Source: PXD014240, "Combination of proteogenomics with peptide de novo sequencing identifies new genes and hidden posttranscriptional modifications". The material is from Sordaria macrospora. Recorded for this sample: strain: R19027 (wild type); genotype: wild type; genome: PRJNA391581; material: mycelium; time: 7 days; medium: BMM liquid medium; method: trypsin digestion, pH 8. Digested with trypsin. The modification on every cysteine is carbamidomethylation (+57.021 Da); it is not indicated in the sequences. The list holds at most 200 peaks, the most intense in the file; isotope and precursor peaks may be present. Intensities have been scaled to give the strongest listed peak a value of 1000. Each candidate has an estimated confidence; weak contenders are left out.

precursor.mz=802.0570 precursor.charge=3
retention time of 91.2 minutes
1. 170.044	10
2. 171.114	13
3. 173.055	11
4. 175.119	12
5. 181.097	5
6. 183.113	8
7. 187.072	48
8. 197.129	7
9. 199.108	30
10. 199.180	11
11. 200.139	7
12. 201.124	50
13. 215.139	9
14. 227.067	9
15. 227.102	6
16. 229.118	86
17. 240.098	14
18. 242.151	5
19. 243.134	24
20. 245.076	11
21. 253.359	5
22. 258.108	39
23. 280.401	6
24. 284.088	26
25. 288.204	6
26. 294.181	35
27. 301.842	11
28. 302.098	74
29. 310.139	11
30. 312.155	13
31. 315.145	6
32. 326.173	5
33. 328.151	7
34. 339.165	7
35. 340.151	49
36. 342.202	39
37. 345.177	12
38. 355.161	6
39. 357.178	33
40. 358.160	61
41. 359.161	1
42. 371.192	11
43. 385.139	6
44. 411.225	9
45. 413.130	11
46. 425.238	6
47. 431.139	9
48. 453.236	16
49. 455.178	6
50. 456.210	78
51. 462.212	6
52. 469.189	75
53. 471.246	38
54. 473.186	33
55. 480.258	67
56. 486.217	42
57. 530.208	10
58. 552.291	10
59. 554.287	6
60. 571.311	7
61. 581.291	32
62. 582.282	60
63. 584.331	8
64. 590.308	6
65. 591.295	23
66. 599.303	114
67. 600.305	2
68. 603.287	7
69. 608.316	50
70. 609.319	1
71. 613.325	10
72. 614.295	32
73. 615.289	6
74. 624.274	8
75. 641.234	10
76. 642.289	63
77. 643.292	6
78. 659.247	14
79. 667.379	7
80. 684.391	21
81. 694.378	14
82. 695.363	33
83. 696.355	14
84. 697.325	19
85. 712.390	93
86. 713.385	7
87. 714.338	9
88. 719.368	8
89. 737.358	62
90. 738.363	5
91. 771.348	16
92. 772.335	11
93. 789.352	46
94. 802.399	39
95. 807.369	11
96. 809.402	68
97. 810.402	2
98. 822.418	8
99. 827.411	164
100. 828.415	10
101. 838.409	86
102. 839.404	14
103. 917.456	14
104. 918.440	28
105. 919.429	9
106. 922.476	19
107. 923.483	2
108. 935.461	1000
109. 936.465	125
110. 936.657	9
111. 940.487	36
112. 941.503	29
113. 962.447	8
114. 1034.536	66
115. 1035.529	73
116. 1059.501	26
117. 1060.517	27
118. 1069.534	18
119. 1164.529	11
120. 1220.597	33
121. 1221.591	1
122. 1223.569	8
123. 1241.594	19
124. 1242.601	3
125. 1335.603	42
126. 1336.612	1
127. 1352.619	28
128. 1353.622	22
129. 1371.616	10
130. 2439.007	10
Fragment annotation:
ion	m/z
y7	935.46
b7	827.41
y7 isotope	936.47
b5	599.30
b6	712.39
y6	838.41
EV internal	229.12
PTEQ internal	456.21
b4-NH3	469.19
EDG internal	302.10
b7-H2O	809.40
y3	480.26
y8	1034.54
PTEQW internal	642.29
y5	737.36
EVE internal	358.16
y9++	582.28
EV-CO internal	201.12
y4	608.32
b3-NH3	340.15
GE internal	187.07
PTEQWF internal	789.35
b4	486.22
y11	1335.60
b2	258.11
VEL internal	342.20
EVEL internal	471.25
b8	940.49
y2	294.18
y10	1220.60
DLED internal	473.19
b3	357.18
b6-NH3	695.36
b5-H2O	581.29
PT internal	199.11
y7-NH3	918.44
b12-H2O	1352.62
EDG-H2O internal	284.09
EL internal	243.13
y4-NH3	591.30
b12-H2O isotope	1353.62
a6	684.39
b8-H2O	922.48
b11	1241.59
b9	1069.53
y7-H2O	917.46
b2-H2O	240.10
b6-H2O	694.38
PT-CO internal	171.11
DG internal	173.06
PTE-H2O internal	310.14
ED internal	245.08
b7 isotope	828.42
EDGE internal	431.14
EL-CO internal	215.14
ED-H2O internal	227.07
b11-H2O	1223.57
PTE internal	328.15
VP internal	197.13
a5	571.31
b3-H2O	339.17
QW internal	315.15
y4-H2O	590.31
PTEQW internal isotope	643.29
QWF internal	462.21
y5 isotope	738.36
EVP internal	326.17
PT-H2O internal	181.10
b11 isotope	1242.60
b5 isotope	600.31
b8-H2O isotope	923.48
b7-H2O isotope	810.40
EVE internal isotope	359.16
y4 isotope	609.32
y10 isotope	1221.59
y11 isotope	1336.61
ID: QEVELIDLEDGEVPTEQWFK (confidence 0.99)
Chemical formula: C108H162N24O38
Calculated mass: 2403.1482 Da
Share of listed intensity explained: 84%
Bonds covered: 17 of 19
Precursor neutral mass: 2403.149 Da
Order not fixed by the main ion series: Q1-E2, F19-K20